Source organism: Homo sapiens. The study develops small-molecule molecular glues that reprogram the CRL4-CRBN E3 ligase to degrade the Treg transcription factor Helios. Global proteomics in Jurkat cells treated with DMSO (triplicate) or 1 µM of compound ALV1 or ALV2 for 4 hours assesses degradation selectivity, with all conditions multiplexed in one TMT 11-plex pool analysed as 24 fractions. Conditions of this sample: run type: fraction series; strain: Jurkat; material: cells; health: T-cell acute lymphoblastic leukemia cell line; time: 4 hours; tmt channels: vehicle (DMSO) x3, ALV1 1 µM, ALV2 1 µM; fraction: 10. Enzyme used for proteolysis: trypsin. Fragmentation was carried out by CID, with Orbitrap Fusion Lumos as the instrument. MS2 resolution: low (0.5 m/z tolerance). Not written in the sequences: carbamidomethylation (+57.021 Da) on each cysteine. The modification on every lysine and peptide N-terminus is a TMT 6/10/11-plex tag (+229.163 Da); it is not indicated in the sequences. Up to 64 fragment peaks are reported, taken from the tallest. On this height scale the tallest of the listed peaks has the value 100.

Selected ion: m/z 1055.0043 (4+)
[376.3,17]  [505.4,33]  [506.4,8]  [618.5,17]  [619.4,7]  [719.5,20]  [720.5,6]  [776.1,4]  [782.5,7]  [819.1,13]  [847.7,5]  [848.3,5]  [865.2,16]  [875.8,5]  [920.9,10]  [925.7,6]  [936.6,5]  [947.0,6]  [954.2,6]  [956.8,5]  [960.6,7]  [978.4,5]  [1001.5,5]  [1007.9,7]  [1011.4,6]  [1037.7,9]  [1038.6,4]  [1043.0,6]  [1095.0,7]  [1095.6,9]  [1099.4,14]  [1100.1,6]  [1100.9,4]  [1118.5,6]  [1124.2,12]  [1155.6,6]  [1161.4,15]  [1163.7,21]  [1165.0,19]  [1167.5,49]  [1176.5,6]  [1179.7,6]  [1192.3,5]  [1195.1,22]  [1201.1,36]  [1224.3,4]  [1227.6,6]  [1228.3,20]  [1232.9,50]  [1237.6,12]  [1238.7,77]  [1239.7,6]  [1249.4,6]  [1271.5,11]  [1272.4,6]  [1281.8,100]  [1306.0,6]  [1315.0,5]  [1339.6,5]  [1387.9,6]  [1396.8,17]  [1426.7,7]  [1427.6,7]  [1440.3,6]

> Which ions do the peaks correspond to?
376.3,y1
505.4,y2
506.4,y2 M+1
618.5,y3
619.4,y3 M+1
719.5,y4
720.5,y4 M+1
819.1,b18^3
920.9,b13^2
1099.4,b16^2
1124.2,b26^3
1179.7,y8
1227.6,b18^2
1238.7,b29^3
1271.5,b19^2
1339.6,y9
1426.7,y10
1427.6,y10 M+1

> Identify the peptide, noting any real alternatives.
QLHAYEVEYHVLQDELQESSYSCEDSETLEK (prob. 99%)

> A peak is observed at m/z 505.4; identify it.
Assignment for m/z 505.4: y2, i.e. the last 2 residues (EK), charge 1+.

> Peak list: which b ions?
b13, b16, b18, b19, b26 and b29.

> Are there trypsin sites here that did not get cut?
No.

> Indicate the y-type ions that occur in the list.
y1, y2, y3, y4, y8, y9 and y10.